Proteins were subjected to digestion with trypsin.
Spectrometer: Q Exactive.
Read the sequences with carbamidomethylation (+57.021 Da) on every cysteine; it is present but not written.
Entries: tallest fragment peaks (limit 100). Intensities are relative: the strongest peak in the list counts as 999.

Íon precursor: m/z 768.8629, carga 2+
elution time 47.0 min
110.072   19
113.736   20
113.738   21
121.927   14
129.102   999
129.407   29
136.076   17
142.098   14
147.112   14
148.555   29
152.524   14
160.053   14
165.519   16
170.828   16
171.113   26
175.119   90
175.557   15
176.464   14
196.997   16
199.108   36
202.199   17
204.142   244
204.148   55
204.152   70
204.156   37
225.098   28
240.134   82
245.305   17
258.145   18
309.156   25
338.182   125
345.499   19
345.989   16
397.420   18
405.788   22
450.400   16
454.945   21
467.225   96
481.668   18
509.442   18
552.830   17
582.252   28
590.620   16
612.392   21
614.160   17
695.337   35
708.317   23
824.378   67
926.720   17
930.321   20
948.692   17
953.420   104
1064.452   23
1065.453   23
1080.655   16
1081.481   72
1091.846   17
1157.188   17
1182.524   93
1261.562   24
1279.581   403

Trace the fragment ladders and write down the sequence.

The neutral mass is 1535.711 Da for the 2+ precursor at m/z 768.8629.

y ions: C-terminus first, starting mass water plus a proton (19.018):
y1 175.119: +156.101 = R
y2 338.182: +163.063 = Y
y3 467.225: +129.043 = E
y4 582.252: +115.027 = D
y5 695.337: +113.085 = L/I
y6 824.378: +129.041 = E
y7 953.420: +129.042 = E
y8 1081.481: +128.061 = Q
y9 1182.524: +101.043 = T
y10 1279.581: +97.057 = P
Between the last y ion and the whole peptide (MH+): 257.14 = possibly E + K, or R + T (order not shown)

Putting the steps together: <gap 257.14>PTQEELDEYR. This is not a full sequence. Read L as L or I.

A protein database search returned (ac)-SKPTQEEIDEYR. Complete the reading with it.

257.14: (ac)-SK, 257.138 by calculation
The whole peptide comes to 1535.710 Da, against 1535.711 measured.

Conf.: 0.99
Marked peaks: {"y1 +R": 175.119, "y2 +Y": 338.182, "y3 +E": 467.225, "y4 +D": 582.252, "y5 +I": 695.337, "y6 +E": 824.378, "y7 +E": 953.420, "y8 +Q": 1081.481, "y9 +T": 1182.524, "y10 +P": 1279.581, "b2 +(ac)-SK": 258.145, "y8-NH3": 1064.452, "y10-H2O": 1261.562, "b2-H2O": 240.134, "Y immonium": 136.076, "y8-NH3 13C": 1065.453}